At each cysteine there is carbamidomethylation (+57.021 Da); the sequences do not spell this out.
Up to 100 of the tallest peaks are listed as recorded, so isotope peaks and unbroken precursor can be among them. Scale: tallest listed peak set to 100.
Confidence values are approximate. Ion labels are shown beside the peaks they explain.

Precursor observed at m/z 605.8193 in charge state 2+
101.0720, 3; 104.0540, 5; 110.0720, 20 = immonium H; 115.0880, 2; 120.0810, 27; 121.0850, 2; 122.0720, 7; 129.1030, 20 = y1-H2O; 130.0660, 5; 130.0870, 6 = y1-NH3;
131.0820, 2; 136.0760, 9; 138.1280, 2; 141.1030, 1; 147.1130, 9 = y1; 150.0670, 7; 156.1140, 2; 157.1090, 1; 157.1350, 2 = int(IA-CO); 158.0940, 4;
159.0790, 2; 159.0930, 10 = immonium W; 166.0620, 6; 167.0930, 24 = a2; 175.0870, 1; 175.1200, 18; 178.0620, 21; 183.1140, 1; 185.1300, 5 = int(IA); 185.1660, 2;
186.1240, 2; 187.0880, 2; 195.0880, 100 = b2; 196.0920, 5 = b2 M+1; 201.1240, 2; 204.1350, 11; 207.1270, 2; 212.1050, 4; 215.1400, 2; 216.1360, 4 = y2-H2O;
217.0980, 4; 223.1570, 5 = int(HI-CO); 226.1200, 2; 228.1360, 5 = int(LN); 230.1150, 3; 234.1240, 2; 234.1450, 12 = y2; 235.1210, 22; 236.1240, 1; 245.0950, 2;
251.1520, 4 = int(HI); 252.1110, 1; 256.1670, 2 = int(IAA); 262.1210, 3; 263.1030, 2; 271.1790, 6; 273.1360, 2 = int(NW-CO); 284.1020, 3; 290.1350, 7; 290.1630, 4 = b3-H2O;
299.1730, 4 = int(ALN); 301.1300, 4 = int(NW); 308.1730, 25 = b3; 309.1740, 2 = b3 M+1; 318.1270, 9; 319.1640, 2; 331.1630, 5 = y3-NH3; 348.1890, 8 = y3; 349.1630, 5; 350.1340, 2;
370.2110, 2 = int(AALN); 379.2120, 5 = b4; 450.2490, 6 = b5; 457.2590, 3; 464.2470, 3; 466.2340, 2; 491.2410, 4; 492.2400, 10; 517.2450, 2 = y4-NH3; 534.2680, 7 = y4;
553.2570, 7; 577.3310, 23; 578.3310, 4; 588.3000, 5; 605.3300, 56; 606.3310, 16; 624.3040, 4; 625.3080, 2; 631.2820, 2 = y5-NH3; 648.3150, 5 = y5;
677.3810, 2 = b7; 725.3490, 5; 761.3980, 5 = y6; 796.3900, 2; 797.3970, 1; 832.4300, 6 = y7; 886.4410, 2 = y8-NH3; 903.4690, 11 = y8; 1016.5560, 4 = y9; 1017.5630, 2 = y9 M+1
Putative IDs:
1) GHIAALNWNSK (0.99)
Mods: none
Monoisotopic mass: 1209.6255 Da
Matched intensity: 48%
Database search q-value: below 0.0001
Source protein: Udp-glucose 4-epimerase (NCU05133, Q1K5A4)
Protein positions: 364-374
Species: Neurospora crassa
Residues the ladder does not order: G1-H2

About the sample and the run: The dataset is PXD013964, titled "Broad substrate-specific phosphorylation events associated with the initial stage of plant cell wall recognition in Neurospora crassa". Sample source (organism): Neurospora crassa. Experimental condition: strain: FGSC 2489; genotype: wild type; medium: Vogel's salts, pre-grown on 2% sucrose; treatment: D-xylose; dose: 2 mM; time: 2 minute. Enzyme: trypsin. Instrument for these spectra: Q Exactive.